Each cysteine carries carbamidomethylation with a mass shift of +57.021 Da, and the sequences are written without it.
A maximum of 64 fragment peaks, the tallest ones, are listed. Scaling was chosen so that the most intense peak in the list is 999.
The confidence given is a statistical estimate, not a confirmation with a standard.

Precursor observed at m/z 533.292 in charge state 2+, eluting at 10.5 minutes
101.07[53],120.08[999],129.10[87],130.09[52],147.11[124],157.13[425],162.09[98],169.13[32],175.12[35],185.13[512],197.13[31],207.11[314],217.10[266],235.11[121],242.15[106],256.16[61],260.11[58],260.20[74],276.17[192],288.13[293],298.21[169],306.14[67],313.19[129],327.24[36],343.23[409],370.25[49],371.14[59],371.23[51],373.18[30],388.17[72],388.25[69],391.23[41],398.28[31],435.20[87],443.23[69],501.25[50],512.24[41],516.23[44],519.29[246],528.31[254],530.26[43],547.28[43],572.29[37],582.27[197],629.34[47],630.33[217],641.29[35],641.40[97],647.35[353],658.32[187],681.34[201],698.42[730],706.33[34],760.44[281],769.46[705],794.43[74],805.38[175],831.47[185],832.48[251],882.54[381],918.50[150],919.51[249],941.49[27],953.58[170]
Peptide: FSAIQMQLK (near certain)
Mods: none
Monoisotopic mass: 1064.5689 Da
Backbone bonds with an ion: 8 of 8
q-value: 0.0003
Measured neutral mass: 1064.569 Da
Order not fixed by the main ion series: none
Fragment ions:
* 147.11 = y1
* 260.20 = y2
* 388.25 = y3
* 519.29 = y4
* 647.35 = y5
* 760.44 = y6
* 831.47 = y7
* 918.50 = y8
* 235.11 = b2
* 306.14 = b3
* 547.28 = b5
* 129.10 = y1-H2O
* 130.09 = y1-NH3
* 370.25 = y3-H2O
* 371.23 = y3-NH3
* 630.33 = y5-NH3
* 217.10 = b2-H2O
* 288.13 = b3-H2O
* 530.26 = b5-NH3
* 207.11 = a2
* 313.19 = int. AIQ
* 388.17 = int. QMQ
* 501.25 = int. IQMQ
* 101.07 = immonium Q
* 120.08 = immonium F

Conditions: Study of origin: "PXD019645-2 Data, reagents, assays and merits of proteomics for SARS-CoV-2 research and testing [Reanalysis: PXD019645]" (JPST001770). Proteolysis: trypsin. Mass spectrometer: Orbitrap Fusion Lumos.